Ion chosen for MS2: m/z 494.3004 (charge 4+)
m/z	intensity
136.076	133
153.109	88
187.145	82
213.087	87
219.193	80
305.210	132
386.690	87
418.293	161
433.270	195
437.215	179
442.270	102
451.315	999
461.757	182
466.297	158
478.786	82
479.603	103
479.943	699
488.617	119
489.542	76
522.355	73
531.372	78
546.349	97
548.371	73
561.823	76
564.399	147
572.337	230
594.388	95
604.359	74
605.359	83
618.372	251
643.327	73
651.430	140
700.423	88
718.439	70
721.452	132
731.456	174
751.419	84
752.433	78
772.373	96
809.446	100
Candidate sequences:
- [iTRAQ8plex]-QLATLPDPLGNVK[iTRAQ8plex], probability 0.99
Mods: an iTRAQ 8-plex tag on the N-terminus and an iTRAQ 8-plex tag on K13
Formula: C75[13C]14H152N22[15N]2O25
Calculated monoisotopic mass: 1973.1771 Da
Bonds covered: 7 of 12
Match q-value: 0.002
Protein match: Delta-1-pyrroline-5-carboxylate synthase (P5CS, B7GBH2)
Protein positions: 395-407
Protein's organism: Phaeodactylum tricornutum
Precursor neutral mass: 1973.172 Da
Order not shown by the fragments: A3-T4, P6-D7, P8-L9, G10-V12
Peak assignments: 451.315 (y1); 721.452 (y4); 466.297 (y6++); 572.337 (y8++); 433.270 (b1); 546.349 (b2); 718.439 (b4); 700.423 (b4-H2O); 305.210 (tag ion)

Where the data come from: The origin of the sample is Phaeodactylum tricornutum. The enzyme used for digestion was trypsin. The mass spectrometer used for acquisition was LTQ Orbitrap Velos.